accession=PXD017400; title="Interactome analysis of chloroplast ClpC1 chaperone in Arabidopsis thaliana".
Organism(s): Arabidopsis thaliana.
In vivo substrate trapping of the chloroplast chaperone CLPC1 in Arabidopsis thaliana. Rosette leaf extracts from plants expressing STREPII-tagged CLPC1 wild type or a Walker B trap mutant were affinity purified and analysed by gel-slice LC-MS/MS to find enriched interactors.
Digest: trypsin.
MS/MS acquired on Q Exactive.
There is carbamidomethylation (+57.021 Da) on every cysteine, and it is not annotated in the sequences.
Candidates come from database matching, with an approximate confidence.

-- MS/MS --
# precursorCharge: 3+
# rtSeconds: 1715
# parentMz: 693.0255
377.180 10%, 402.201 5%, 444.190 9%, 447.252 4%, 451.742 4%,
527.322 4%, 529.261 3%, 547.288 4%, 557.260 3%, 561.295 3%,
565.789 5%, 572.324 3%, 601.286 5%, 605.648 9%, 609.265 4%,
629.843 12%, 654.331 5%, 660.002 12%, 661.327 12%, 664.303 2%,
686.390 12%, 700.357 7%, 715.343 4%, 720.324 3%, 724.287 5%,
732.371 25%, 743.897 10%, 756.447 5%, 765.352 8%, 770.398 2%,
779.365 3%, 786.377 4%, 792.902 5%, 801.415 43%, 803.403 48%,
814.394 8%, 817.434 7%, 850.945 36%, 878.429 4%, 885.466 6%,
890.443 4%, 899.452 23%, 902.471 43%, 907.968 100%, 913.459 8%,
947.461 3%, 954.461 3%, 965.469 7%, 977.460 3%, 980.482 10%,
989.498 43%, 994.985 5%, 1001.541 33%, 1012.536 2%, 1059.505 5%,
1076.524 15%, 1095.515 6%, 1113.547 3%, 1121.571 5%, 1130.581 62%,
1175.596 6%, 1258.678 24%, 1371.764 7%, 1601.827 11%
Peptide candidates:
* VYNVDDLKEVVAANKEDR	secure
Mods: none; Chemical formula: C89H145N25O32; Theoretical neutral mass: 2076.0487 Da; Bonds covered: 14 of 17; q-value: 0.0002; Measured neutral mass: 2076.055 Da
Annotated peaks: 547.288 (y4), 661.327 (y5), 732.371 (y6), 803.403 (y7), 402.201 (y7 2+), 902.471 (y8), 451.742 (y8 2+), 1001.541 (y9), 1130.581 (y10), 565.789 (y10 2+), 1258.678 (y11), 629.843 (y11 2+), 1371.764 (y12), 686.390 (y12 2+), 743.897 (y13 2+), 1601.827 (y14), 801.415 (y14 2+), 850.945 (y15 2+), 907.968 (y16 2+), 605.648 (y16 3+), 989.498 (y17 2+), 660.002 (y17 3+), 377.180 (b3), 1076.524 (b9), 1175.596 (b10), 715.343 (y6-NH3), 786.377 (y7-NH3), 1113.547 (y10-NH3), 792.902 (y14-NH3 2+), 899.452 (y16-NH3 2+), 980.482 (y17-H2O 2+), 1059.505 (b9-NH3), 700.357 (b13-NH3 2+), 885.466 (b16-H2O 2+)